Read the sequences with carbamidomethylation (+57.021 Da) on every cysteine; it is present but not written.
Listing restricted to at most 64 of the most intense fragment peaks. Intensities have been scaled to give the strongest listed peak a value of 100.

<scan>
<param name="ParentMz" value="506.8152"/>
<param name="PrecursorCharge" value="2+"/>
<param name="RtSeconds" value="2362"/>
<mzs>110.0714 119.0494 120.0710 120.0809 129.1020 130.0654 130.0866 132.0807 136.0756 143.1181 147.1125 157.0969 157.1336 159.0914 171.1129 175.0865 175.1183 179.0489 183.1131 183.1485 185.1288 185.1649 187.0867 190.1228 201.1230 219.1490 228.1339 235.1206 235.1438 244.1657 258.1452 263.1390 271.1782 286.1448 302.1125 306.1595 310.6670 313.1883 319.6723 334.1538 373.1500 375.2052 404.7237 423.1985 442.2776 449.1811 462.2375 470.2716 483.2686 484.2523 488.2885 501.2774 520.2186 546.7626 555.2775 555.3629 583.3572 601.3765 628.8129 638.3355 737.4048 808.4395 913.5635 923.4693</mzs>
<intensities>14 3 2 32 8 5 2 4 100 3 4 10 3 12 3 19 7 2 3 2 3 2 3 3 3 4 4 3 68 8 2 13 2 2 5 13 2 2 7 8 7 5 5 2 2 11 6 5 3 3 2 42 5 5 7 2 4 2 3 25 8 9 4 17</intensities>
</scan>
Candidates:
1) VGAAILIMPK | 0.90
Chemical formula: C47H85N11O11S | Intensity explained: 8% | Bonds covered: 7 of 9 | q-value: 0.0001 | Observed mass: 1011.616 Da | Residues the ladder does not order: V1-G2, A4-I5
Assignments: 129.10 (a2+) | 130.09 (y1-NH3+) | 147.11 (y1+) | 157.10 (b2+) | 228.13 (b3+) | 244.17 (y2+) | 375.21 (y3+) | 488.29 (y4+) | 601.38 (y5+)
Further peaks fit a co-eluting peptide: YVFWDAVHPTQR [z=3] - 175.12 (y1+) | 263.14 (b2+) | 501.28 (y4+) | 638.34 (y5+) | 737.40 (y6+) | 808.44 (y7+) | 923.47 (y8+)

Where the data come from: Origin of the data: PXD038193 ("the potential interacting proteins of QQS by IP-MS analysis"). Organism of origin: Arabidopsis thaliana. Anthers at flower stages 12-15 were collected; proteins were immunoprecipitated via the FLAG or GFP tag and analysed by LC-MS/MS on an LTQ instrument. Conditions of this sample: material: anthers; time: flower stage 12-15; genotype: QQS overexpression (35S:QQS-Flag); extract: anti-FLAG immunoprecipitation. The proteins were cleaved with trypsin. Peptides were fragmented with HCD and the spectra were recorded on LTQ.